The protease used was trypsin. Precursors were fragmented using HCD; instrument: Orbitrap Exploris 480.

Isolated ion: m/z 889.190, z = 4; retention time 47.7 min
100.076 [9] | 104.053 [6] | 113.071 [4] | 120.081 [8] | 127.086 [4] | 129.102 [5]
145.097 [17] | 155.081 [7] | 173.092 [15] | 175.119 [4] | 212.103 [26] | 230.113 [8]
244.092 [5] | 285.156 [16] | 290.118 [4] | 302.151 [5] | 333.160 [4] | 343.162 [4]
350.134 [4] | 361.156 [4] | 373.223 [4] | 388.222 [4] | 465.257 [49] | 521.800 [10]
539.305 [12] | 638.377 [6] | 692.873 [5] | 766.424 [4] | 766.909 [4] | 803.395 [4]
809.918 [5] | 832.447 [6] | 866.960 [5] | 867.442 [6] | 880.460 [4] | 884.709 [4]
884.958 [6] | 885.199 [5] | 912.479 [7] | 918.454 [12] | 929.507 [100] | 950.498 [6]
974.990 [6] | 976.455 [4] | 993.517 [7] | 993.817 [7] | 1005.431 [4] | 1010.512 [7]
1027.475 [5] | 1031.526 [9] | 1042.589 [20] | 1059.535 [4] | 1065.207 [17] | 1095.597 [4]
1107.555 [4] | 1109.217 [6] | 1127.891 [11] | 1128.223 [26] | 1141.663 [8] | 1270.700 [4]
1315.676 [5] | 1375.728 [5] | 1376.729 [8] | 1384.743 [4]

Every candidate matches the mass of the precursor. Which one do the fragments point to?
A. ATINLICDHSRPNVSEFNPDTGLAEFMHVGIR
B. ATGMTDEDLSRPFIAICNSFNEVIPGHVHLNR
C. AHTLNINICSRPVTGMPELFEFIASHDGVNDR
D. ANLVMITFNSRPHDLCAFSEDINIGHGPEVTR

(B)
Series b and y, matched ions: 4 for A, 25 for B, 1 for C and 2 for D.

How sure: very strong
Ion assignments:
* 175.119 = y1
* 539.305 = y4
* 638.377 = y5
* 388.222 = y6 2+
* 832.447 = y7
* 929.507 = y8
* 465.257 = y8 2+
* 1042.589 = y9
* 521.800 = y9 2+
* 1141.663 = y10
* 1270.700 = y11
* 1384.743 = y12
* 692.873 = y12 2+
* 809.918 = y14 2+
* 866.960 = y15 2+
* 918.454 = y16 2+
* 974.990 = y17 2+
* 1010.512 = y18 2+
* 1031.526 = y27 3+
* 1065.207 = y28 3+
* 1127.891 = y30 3+
* 173.092 = b2
* 230.113 = b3
* 361.156 = b4
* 803.395 = b15 2+
* 912.479 = y8-NH3
* 155.081 = b2-H2O
* 212.103 = b3-H2O
* 145.097 = a2
* 333.160 = a4
* 244.092 = internal NE
* 290.118 = internal TGM
* 343.162 = internal NEV
* 104.053 = M immonium
* 120.081 = F immonium
* 1128.223 = y30 3+ 13C